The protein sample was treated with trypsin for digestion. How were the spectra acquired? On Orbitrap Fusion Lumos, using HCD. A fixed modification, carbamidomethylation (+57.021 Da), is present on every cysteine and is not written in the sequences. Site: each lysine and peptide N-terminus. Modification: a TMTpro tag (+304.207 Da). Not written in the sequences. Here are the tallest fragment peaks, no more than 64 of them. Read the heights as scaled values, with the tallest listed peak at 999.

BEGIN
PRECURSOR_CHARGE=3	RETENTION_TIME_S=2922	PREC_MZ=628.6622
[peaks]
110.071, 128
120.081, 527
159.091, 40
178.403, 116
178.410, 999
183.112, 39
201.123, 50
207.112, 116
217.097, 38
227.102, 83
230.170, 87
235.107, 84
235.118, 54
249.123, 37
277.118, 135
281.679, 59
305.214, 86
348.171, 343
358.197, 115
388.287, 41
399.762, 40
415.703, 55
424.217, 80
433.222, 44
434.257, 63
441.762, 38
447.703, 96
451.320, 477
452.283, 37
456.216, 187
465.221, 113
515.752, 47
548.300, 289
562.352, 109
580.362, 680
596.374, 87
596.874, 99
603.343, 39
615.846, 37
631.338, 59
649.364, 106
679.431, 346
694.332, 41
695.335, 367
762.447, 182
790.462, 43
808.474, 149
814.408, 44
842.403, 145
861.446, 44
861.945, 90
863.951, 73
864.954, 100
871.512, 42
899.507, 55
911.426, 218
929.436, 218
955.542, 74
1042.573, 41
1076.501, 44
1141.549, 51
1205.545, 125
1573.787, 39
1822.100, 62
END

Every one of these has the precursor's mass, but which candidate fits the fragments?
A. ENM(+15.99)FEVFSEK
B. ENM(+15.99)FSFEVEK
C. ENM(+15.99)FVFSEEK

ENM(+15.99)FSFEVEK, option B. b and y ion matches: 7 for A, 13 for B and 7 for C.

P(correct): 0.99
Labelled peaks: 580.362 [y2], 120.081 [Imm-F], 451.320 [y1], 695.335 [b3], 679.431 [y3], 548.300 [b2], 911.426 [b5-18], 929.436 [b5], 808.474 [y4], 842.403 [b4], 277.118 [int. FE], 1205.545 [b7], 207.112 [int. FS-28], 562.352 [y2-18], 305.214 [intact tag], 235.107 [int. FS], 955.542 [y5], 434.257 [b1], 281.679 [y2-18^2], 631.338 [b3-64], 1141.549 [b7-64], 1076.501 [b6], 814.408 [a4], 790.462 [y4-18], 1042.573 [y6], 217.097 [int. FS-18], 249.123 [int. FE-28]